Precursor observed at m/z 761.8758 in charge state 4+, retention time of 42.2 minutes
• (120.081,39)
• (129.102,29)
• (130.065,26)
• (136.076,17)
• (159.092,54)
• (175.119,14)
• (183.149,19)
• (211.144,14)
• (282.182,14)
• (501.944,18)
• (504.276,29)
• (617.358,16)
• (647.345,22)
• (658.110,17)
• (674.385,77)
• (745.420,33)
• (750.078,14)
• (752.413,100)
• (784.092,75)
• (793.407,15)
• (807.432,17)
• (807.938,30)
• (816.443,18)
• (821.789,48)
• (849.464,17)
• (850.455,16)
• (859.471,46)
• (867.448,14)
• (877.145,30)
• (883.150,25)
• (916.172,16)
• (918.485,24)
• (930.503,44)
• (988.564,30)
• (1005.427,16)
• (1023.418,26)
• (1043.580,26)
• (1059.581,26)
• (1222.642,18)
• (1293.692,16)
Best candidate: QAAHYYMSAWGFQPLAYAGLETGLKDR
Probability: 0.90
Chemical formula: C140H202N36O39S; Calculated monoisotopic mass: 3043.4651 Da; Precursor mass error: +3.0 ppm; Explained intensity: 39%; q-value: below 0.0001; From protein: 4-hydroxyphenylpyruvate dioxygenase (Celly_1077, F0REV1); Residues: 39-65; Protein's organism: Cellulophaga lytica; Order not shown by the fragments: Q1-W10, G11-F12, P14-L15, A18-D26
Ions assigned:
m/z 120.081: immonium F
m/z 136.076: immonium Y
m/z 159.092: immonium W
m/z 175.119: y1
m/z 282.182: internal PLA
m/z 501.944: y14^3
m/z 647.345: y12^2
m/z 752.413: y14^2
m/z 807.432: y15-H2O^2
m/z 807.938: y15-H2O^2 M+1
m/z 816.443: y15^2
m/z 918.485: y17^2
m/z 1005.427: b9-H2O
m/z 1059.581: y10
m/z 1222.642: y11
m/z 1293.692: y12
Apparently also in the isolation window: SKPHLNIGTIGHVDHGKTTLTAAITTVLANAGLSELR, charge 5, m/z 762.23; its peaks: y4 504.276, y5 617.358, y6 674.385, y7 745.420, y9 930.503, y10 1043.580

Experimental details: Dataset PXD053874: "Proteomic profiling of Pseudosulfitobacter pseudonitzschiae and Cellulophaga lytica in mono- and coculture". Species listed for the study: Cellulophaga lytica and Pseudosulfitobacter pseudonitzschiae. For digestion, trypsin was used. These are HCD spectra acquired on Orbitrap Exploris 480.